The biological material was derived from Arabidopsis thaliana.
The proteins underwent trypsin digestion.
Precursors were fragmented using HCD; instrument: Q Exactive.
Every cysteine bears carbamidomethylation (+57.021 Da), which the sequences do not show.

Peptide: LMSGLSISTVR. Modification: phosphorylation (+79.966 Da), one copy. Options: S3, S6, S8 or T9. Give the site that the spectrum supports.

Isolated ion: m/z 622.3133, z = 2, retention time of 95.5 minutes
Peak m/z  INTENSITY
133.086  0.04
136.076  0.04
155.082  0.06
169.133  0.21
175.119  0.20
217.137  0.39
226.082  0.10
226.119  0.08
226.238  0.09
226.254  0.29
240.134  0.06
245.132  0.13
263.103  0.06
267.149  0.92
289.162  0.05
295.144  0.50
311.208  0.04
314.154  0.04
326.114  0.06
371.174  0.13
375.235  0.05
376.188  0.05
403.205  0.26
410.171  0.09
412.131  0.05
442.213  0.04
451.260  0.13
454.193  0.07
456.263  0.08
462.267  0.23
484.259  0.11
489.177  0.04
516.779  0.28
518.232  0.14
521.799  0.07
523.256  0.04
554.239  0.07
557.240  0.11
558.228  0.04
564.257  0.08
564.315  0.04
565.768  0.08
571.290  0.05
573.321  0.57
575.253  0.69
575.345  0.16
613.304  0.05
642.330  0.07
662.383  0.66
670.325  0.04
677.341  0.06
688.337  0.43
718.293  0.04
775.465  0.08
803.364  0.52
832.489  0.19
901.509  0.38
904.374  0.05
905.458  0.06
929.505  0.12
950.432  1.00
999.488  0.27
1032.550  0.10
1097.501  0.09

S3 fits y6 at 662.383, y7 at 775.465 and y8 at 832.489; the alternative, S6, fails to. The assignment to S3 agrees with y4 at 462.267, y6 at 662.383 and y8 at 832.489, while the assignment to S8 does not. A fit to y4 at 462.267, y6 at 662.383 and y8 at 832.489 is obtained with S3 and not with T9. LMS(ph)GLSISTVR, modified at S3.

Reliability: fairly high
Matched peaks:
y1 175.119
y3 375.235
y4 462.267
y6 662.383
y7 775.465
y8 832.489
y9 999.488
y10++ 565.768
b2 245.132
b3 412.131
y9-H3PO4 901.509
y9-H3PO4++ 451.260
y10-H3PO4 1032.550
y10-H3PO4++ 516.779
b3-H3PO4 314.154
b4-H3PO4 371.174
b5-H3PO4 484.259
b6-H3PO4 571.290
a2 217.137
precursor-H3PO4++ 573.321
precursor-H2O++ 613.304